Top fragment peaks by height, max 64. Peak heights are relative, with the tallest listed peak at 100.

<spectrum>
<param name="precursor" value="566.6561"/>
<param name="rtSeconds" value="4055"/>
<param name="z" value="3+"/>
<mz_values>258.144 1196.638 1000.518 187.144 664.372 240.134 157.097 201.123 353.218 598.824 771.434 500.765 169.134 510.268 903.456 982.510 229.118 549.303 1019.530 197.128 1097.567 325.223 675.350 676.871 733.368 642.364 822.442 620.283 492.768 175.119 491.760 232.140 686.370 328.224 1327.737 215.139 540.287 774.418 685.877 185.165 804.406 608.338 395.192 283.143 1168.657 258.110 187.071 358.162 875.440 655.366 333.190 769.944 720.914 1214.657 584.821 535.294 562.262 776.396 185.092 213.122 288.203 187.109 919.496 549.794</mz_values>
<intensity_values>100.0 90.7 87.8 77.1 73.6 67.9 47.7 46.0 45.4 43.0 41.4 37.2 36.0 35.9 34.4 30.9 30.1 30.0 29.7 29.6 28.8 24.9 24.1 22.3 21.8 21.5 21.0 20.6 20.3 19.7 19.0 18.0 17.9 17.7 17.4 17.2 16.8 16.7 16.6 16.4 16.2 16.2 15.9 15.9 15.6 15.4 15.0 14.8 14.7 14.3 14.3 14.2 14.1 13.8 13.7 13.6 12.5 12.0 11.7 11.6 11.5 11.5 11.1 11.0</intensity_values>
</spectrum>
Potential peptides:
1. GVTIPYRPKPSSSPVI: 0.90
PTMs: none | Elemental formula: C78H128N20O22 | Backbone bonds with an ion: 6 of 15 | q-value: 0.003 | Observed mass: 1696.946 Da | Residues whose order the peaks leave open: G1-V2, P5-K9, P10-S12, P14-I16
Ions assigned:
m/z 258.14: b3
m/z 664.37: y12²⁺
m/z 240.13: b3-H2O
m/z 157.10: b2
m/z 353.22: b4-H2O
m/z 771.43: y14²⁺
m/z 676.87: b13-H2O²⁺
m/z 642.36: b12²⁺
m/z 686.37: y7
m/z 328.22: y3
m/z 1327.74: y12
m/z 685.88: b13²⁺
m/z 655.37: y12-H2O²⁺
m/z 720.91: y13²⁺

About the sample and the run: The sample under study is from Cricetulus griseus. Sample conditions: strain: CHO-K1 (monoclonal antibody producing); material: cells; medium: SFM-II; treatment: 37 °C (no shift). Protease for the digest: trypsin. Instrument used: Orbitrap Eclipse. Fragmentation used: HCD.